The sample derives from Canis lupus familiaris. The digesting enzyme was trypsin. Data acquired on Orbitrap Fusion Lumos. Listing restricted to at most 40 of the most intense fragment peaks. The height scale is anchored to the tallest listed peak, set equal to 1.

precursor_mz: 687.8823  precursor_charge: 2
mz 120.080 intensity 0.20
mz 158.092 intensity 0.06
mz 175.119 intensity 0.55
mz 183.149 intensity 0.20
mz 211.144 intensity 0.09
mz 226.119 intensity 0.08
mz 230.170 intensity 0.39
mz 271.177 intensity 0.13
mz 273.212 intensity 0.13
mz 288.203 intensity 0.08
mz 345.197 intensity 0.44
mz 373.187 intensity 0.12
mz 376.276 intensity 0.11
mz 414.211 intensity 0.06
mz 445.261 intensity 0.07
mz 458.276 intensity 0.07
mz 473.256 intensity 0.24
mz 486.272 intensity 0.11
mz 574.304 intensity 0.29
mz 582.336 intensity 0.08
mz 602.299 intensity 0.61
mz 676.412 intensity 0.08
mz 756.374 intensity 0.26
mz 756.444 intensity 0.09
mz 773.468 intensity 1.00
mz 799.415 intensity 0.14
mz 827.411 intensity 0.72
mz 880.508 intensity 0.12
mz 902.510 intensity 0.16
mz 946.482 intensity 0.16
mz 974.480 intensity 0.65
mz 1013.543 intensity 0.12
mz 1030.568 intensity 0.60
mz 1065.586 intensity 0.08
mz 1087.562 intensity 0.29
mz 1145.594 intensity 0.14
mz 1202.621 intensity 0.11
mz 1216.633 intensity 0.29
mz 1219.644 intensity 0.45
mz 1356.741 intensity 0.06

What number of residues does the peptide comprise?
Number of residues: 10.

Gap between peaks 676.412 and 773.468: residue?
Difference 97.056, in line with proline (P) (residue mass 97.053).

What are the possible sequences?
(tmt)-DQEPGAFIIR
P(correct): 99%
Alternative assignments: none

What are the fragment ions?
Imm-F 120.080
y1-NH3 158.092
y1 175.119
int(PGA) 226.119
cleaved tag 230.170
y2-NH3 271.177
y2 288.203
b1 345.197
int(PGAF) 373.187
a2 445.261
b2 473.256
int(PGAFI) 486.272
a3 574.304
b3 602.299
y6 676.412
b5 756.374
y7-NH3 756.444
y7 773.468
a6 799.415
b6 827.411
y8 902.510
a7 946.482
b7 974.480
y9-NH3 1013.543
y9 1030.568
b8 1087.562

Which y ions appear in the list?
y1, y2, y6, y7, y8 and y9.

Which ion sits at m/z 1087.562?
The ion at m/z 1087.562 is b8, corresponding to the first 8 residues (DQEPGAFI), charge 1+.

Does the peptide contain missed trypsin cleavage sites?
None were missed.

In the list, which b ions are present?
b1, b2, b3, b5, b6, b7 and b8.